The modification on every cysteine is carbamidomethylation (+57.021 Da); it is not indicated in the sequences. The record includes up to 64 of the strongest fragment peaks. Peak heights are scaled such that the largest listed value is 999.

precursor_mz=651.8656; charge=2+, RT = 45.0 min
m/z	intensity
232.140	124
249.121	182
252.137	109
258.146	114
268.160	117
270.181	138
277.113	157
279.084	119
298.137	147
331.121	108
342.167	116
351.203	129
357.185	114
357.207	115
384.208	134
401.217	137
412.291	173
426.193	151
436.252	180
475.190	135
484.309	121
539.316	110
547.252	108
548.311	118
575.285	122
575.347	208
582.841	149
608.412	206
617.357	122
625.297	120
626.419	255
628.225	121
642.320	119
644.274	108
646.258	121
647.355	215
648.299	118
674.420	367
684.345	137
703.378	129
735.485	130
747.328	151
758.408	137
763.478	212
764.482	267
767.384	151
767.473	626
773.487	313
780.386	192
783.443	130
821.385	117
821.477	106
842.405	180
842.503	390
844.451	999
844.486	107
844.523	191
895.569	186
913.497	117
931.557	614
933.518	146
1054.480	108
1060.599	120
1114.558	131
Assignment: EIESAVVTSVLR 99%
Elemental formula: C56H99N15O20
Calculated monoisotopic mass: 1301.7191 Da
Mass error: -1.9 ppm
Explained intensity: 16%
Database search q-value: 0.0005
Residues whose order the peaks leave open: E1-I2, T8-R12
Fragment ions:
y5 575.347
y6 674.420
y7 773.487
y8 844.523
y9 931.557
y10 1060.599

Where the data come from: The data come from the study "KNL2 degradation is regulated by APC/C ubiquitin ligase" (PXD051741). The sample was taken from Arabidopsis thaliana. The digestion used trypsin. Source instrument: maXis.